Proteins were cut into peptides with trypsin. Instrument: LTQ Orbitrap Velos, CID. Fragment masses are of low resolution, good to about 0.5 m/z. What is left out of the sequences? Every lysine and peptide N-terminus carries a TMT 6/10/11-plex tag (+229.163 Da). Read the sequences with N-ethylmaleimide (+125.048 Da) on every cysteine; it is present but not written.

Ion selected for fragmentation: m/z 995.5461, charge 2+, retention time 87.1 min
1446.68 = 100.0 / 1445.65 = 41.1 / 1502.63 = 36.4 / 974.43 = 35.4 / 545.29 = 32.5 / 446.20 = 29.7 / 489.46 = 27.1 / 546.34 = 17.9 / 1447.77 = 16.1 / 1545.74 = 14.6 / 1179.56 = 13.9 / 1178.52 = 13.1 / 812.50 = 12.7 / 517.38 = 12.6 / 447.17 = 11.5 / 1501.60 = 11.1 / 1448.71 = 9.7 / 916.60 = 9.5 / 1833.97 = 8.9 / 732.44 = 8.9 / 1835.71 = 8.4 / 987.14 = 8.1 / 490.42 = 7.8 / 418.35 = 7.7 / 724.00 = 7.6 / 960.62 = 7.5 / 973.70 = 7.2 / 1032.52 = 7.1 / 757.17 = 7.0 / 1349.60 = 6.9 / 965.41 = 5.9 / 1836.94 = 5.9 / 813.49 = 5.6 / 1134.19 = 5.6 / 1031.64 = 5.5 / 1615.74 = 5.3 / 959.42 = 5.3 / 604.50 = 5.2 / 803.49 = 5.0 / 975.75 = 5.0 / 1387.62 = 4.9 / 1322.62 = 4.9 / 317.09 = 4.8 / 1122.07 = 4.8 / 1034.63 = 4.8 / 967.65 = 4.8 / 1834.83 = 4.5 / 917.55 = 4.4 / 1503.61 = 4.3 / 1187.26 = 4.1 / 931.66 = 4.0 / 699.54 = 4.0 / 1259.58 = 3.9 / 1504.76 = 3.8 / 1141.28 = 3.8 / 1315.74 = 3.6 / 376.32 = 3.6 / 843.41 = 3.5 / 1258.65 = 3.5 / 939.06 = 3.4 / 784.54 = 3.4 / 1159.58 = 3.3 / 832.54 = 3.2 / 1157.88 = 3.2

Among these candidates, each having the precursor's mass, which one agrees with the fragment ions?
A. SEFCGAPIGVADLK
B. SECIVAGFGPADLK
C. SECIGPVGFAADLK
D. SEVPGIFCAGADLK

D.

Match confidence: 0.99
Interpreted peaks:
mz,ion
376.32,y1
489.46,y2
604.50,y3
732.44,y5
803.49,y6
1031.64,y7
1178.52,y8
1445.65,y11
317.09,b1
446.20,b2
545.29,b3
699.54,b5
812.50,b6
959.42,b7
1258.65,b9
1315.74,b10
1501.60,b12
418.35,a2
517.38,a3
784.54,a6
1159.58,a8
447.17,b2 isotope
490.42,y2 isotope
813.49,b6 isotope